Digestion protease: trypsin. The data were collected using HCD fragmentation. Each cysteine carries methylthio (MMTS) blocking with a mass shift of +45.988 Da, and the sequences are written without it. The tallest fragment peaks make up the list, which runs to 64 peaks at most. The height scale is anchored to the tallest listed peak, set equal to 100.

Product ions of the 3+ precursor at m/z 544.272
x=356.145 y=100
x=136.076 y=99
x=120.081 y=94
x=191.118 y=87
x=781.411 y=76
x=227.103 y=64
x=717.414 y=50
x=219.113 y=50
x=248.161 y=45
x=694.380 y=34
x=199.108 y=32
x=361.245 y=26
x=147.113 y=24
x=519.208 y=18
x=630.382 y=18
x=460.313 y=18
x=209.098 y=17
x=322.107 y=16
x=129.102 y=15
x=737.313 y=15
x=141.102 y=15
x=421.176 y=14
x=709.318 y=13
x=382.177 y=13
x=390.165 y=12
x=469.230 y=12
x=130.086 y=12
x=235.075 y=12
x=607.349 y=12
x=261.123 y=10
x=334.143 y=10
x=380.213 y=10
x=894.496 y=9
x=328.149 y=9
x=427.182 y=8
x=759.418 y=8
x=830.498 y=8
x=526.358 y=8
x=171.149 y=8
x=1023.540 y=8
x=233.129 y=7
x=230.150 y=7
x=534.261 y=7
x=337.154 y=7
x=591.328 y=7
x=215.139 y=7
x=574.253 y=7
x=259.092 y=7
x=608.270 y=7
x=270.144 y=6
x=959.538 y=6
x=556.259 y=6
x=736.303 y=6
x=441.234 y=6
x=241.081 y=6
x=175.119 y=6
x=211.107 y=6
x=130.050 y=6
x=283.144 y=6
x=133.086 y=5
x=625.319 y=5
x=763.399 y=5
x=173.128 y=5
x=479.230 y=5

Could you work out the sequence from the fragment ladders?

The precursor ion (m/z 544.272, charge 3+) has a neutral mass of 1629.794 Da.

In the y series, reading runs from the C-terminus and begins at water plus a proton (19.018):
y1 147.113: +128.095 = K
y2 248.161: +101.048 = T
y3 361.245: +113.084 = L/I
y4 460.313: +99.068 = V
y5 607.349: +147.036 = M(+15.99)
y6 694.380: +87.031 = S
y7 781.411: +87.031 = S
y8 894.496: +113.085 = L/I
y9 1023.540: +129.044 = E
Interval from the last y ion to the full peptide (MH+): 607.26 = an unresolved gap

b series, read from the N-terminus, beginning at a proton (1.007):
b2 219.113: +218.106 = perhaps A + F (order unknown)
b3 382.177: +163.064 = Y
b4 479.230: +97.053 = P
b5 608.270: +129.040 = E
b6 737.313: +129.043 = E

Putting the steps together: {218.106}YPEELSSM[Oxidation]VLTK. This is not a full sequence. Any L could be I.

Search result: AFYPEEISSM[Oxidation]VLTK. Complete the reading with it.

218.106: AF, 218.106 by calculation
Peptide mass: 1629.796 Da (calculated).

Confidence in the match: confident, 99%
Fragment assignments:
  356.145 PEE internal
  136.076 Imm-Y
  120.081 Imm-F
  191.118 a2
  781.411 y7
  227.103 PE internal
  717.414 y7-CH4SO
  219.113 b2
  248.161 y2
  694.380 y6
  199.108 PE-CO internal
  361.245 y3
  147.113 y1
  519.208 YPEE internal
  630.382 y6-CH4SO
  460.313 y4
  322.107 SSM[Oxidation] internal
  129.102 y1-H2O
  737.313 b6
  421.176 SSM[Oxidation]V internal
  709.318 a6
  382.177 b3
  390.165 YPE internal
  469.230 PEEI internal
  130.086 y1-NH3
  235.075 SM[Oxidation] internal
  607.349 y5
  261.123 YP internal
  334.143 SM[Oxidation]V internal
  894.496 y8
  830.498 y8-CH4SO
  1023.540 y9
  233.129 YP-CO internal
  230.150 y2-H2O
  215.139 LT internal
  259.092 EE internal
  608.270 b5
  959.538 y9-CH4SO
  556.259 PEEIS internal
  241.081 EE-H2O internal
  625.319 y11^2
  763.399 y7-H2O
  479.230 b4